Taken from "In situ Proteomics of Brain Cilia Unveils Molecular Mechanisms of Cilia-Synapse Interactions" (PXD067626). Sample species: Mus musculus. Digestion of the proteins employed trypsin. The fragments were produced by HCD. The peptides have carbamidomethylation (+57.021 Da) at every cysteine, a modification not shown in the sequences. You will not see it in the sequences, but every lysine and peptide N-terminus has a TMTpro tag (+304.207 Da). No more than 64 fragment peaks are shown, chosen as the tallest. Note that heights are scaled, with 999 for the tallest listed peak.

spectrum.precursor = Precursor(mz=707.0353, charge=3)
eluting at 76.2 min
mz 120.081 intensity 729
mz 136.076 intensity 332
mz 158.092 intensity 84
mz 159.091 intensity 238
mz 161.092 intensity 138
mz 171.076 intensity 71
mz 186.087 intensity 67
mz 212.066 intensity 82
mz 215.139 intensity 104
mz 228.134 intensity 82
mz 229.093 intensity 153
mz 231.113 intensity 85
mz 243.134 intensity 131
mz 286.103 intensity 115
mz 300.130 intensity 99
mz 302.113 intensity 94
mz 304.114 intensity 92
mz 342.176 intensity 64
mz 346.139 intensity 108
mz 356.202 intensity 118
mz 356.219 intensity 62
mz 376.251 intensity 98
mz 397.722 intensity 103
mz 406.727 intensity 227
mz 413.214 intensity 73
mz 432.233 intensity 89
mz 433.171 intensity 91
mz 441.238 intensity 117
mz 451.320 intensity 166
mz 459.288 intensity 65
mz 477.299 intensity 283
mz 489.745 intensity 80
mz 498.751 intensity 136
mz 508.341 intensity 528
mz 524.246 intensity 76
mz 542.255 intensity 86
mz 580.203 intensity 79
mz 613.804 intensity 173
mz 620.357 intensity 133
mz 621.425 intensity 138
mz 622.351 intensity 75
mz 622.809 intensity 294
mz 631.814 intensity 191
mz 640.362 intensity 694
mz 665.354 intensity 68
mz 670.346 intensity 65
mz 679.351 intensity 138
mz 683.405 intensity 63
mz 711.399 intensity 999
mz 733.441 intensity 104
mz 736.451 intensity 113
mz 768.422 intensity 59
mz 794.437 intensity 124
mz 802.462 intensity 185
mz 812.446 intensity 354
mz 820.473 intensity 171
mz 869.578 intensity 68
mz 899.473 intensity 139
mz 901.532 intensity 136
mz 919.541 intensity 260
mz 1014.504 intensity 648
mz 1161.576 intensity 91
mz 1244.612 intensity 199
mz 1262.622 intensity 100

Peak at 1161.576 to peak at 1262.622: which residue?
They sit 101.046 apart, and that matches threonine (T) (residue mass 101.048).

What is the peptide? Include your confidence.
ATYATSDFTLLELNNAA, very high, 99%

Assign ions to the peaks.
b4 711.40
imm(F) 120.08
b3 640.36
b7 1014.50
b5 812.45
imm(Y) 136.08
b2 477.30
b9-H2O 1244.61
int NN 229.09
b6 899.47
y2 161.09
int LE 243.13
b5-H2O 794.44
int TSD-H2O 286.10
int TL 215.14
b9 1262.62
int NNA 300.13
b1 376.25
int TSD 304.11
b8 1161.58
int NA-CO 158.09
int LN 228.13
b3-H2O 622.35
int LNNA 413.21
int NA 186.09
b2-H2O 459.29
int LNN 342.18
a4 683.41
int LLE 356.22